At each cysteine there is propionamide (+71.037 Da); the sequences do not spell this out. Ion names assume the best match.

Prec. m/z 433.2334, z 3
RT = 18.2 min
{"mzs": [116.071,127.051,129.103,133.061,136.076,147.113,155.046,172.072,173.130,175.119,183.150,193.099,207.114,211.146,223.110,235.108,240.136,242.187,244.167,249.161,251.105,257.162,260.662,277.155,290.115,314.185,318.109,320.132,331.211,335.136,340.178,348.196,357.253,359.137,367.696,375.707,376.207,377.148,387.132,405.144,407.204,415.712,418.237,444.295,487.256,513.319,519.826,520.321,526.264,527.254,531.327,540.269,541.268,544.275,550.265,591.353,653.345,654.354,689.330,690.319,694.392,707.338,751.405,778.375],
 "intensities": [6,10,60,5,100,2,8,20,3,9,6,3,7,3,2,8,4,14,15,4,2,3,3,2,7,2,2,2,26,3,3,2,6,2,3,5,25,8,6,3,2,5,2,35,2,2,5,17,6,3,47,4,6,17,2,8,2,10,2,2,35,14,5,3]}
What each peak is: y1 +P 116.07 | y2 +K 244.17 | y3 +I 357.25 | y4 +Y 520.32 | y4 2+ 260.66 | y5 +A 591.35 | b2 +KQ 257.16 | b4 +TE 487.26 | b5 +G 544.28 | b6 +Y 707.34 | b7 +A 778.38 | b2-NH3 240.14 | b5-H2O 526.26 | b5-NH3 527.25 | b6-H2O 689.33 | b6-NH3 690.32 | int. AYI 348.20 | Y immonium 136.08
Best candidate: KQTEGYAYIKP
Estimated confidence: 99%
Mods: none | Chemical formula: C60H92N14O18 | Mass error: +5.4 ppm | Intensity explained: 33% | Cleavages seen: 8 of 10 | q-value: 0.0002 | From protein: Uncharacterized protein (SAMN02745219_02731, A0A1M6JXW8) | Order taken from the database: K1-Q2, T3-E4

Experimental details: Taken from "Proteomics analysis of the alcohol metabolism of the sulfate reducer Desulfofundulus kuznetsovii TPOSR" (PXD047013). The sample material stems from Desulfofundulus sp. TPOSR. Experimental condition: strain: TPOSR (DSM 110707); genome: GCF_011393055.1; material: cells; treatment: lactate (20 mM) as electron donor; time: mid-exponential phase. Peptides were generated by digestion with trypsin. MS instrument: Orbitrap Exploris 480 | fragmentation: HCD.